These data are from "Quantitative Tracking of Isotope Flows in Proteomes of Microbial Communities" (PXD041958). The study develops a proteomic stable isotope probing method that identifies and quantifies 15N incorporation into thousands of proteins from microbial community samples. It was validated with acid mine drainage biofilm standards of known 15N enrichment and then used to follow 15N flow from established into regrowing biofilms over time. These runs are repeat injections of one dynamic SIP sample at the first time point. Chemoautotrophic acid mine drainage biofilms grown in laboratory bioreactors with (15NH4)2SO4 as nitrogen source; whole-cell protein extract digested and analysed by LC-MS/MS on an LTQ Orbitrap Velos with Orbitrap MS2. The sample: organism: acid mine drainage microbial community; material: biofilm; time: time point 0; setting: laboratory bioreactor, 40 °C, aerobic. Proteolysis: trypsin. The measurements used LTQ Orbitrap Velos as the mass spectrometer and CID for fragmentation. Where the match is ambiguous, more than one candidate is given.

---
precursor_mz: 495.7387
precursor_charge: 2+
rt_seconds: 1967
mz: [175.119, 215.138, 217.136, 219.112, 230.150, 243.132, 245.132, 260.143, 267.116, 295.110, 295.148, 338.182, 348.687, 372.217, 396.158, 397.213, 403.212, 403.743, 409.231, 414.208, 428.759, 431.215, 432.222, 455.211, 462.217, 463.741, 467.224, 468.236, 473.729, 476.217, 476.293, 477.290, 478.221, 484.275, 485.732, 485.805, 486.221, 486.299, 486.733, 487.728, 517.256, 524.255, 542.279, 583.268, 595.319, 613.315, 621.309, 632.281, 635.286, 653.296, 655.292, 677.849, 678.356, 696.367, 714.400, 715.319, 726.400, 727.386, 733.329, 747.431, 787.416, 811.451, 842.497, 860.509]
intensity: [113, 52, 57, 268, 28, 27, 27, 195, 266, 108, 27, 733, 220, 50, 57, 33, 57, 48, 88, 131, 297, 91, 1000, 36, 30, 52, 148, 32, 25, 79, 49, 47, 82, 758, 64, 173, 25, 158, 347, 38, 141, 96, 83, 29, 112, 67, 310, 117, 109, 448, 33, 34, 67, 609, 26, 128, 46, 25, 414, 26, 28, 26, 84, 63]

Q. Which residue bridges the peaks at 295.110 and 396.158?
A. That is a gap of 101.048, so it matches threonine (T) (residue mass 101.048).

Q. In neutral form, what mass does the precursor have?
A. 989.463 Da, obtained as 2 × (m/z − 1.00728).

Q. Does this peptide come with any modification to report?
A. No modification to report.

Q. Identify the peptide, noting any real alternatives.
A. YMTKEYR
Estimated probability: 0.99
Other candidates: nothing close

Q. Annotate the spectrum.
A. 338.182 y2, 696.367 y5, 653.296 b5, 486.733 precursor-H2O 2+, 267.116 a2, 348.687 y5 2+, 467.224 y3, 414.208 y6 2+, 175.119 y1, 595.319 y4, 635.286 b5-H2O, 295.110 b2, 524.255 b4, 678.356 y5-H2O, 396.158 b3

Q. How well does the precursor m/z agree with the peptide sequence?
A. From the calculated m/z, 495.7393, an error of -1.2 ppm follows.